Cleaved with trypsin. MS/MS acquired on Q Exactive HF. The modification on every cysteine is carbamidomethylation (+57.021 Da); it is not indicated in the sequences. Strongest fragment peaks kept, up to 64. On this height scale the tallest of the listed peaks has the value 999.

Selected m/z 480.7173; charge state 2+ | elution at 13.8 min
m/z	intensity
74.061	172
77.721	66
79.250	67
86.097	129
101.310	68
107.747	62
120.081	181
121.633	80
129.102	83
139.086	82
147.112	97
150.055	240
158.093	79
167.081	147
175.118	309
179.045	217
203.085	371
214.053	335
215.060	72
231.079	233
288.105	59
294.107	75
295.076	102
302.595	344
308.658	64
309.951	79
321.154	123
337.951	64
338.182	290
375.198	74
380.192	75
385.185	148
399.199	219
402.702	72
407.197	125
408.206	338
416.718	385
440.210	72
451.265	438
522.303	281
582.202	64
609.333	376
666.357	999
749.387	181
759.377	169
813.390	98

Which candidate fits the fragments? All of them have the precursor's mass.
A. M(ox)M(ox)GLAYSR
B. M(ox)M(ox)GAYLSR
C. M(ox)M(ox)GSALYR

Pick C, M(ox)M(ox)GSALYR. Count the b and y ions that match: 6 for A, 6 for B and 9 for C.

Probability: 99%
Peak identities: y_6 at 666.357, y_3 at 451.265, y_5 at 609.333, y_1 at 175.118, y_2 at 338.182, y_4 at 522.303, b_2-64 at 231.079, y_7-64 at 749.387, immonium L/I at 86.097, y_7(2+) at 407.197, y_2-17 at 321.154, b_2 at 295.076, y_7 at 813.390, y_1-17 at 158.093, y_7-64(2+) at 375.198